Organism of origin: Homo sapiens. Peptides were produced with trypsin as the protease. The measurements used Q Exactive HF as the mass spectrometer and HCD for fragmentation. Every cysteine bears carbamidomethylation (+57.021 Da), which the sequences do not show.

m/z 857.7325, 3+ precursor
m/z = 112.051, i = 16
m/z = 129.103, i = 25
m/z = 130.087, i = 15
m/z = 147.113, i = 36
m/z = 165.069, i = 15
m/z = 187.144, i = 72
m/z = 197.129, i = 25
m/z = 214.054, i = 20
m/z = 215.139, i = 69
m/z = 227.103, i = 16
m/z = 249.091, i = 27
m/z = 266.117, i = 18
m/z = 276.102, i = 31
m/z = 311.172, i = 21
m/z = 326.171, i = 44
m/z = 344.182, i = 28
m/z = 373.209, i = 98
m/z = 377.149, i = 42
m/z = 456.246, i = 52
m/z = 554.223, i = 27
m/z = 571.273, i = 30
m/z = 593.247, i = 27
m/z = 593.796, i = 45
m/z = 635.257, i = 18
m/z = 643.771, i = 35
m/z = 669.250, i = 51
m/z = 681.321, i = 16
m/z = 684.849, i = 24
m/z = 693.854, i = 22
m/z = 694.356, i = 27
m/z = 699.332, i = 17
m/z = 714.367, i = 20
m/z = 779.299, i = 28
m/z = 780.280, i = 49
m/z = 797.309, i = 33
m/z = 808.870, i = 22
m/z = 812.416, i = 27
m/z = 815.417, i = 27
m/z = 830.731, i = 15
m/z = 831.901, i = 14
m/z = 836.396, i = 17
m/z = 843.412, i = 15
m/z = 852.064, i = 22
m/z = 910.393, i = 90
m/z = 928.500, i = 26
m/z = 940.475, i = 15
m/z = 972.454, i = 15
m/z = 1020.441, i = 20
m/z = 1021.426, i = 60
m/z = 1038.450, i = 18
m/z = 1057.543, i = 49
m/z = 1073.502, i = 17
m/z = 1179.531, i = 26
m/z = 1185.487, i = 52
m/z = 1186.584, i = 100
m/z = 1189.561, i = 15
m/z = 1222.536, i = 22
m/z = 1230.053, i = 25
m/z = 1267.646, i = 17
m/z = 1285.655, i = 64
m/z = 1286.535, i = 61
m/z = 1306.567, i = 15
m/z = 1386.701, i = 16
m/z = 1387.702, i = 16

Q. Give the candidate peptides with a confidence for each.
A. ITELDKDLEEVTM[Oxidation]QLQDT[Phospho]PEK
Assignment confidence: 99%
Other candidates: none

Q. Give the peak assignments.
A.
mz,ion
147.113,y(1)
373.209,y(3)
554.223,y(4)
669.250,y(5)
797.309,y(6)
910.393,y(7)
1038.450,y(8)
1185.487,y(9)
593.247,y(9)^2
1286.535,y(10)
643.771,y(10)^2
215.139,b(2)
344.182,b(3)
815.417,b(7)
928.500,b(8)
1057.543,b(9)
1186.584,b(10)
593.796,b(10)^2
1285.655,b(11)
1386.701,b(12)
693.854,b(12)^2
129.103,y(1)-18
130.087,y(1)-17
456.246,y(4)-98
571.273,y(5)-98
699.332,y(6)-98
779.299,y(6)-18
780.280,y(6)-17
812.416,y(7)-98
940.475,y(8)-98
1020.441,y(8)-18
1021.426,y(8)-17
1222.536,y(10)-64
635.257,y(10)-17^2
197.129,b(2)-18
326.171,b(3)-18
1267.646,b(11)-18
684.849,b(12)-18^2
187.144,a(2)
836.396,p-64^3
852.064,p-17^3
227.103,internal PE
249.091,internal TM[Oxidation]
276.102,internal M[Oxidation]Q
377.149,internal TM[Oxidation]Q
694.356,b(12)^2 isotope
1387.702,b(12) isotope

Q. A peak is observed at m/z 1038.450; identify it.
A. mz=1038.450; ion=y(8); description=the last 8 residues (QLQDTPEK), charge 1+

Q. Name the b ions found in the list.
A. b2, b3, b7, b8, b9, b10, b11 and b12.

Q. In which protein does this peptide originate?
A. Gamma-aminobutyric acid type B receptor subunit 2 (GABBR2, O75899), residues 802 to 822.

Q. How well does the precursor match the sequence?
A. The computed m/z is 857.7310; the error is therefore +1.8 ppm.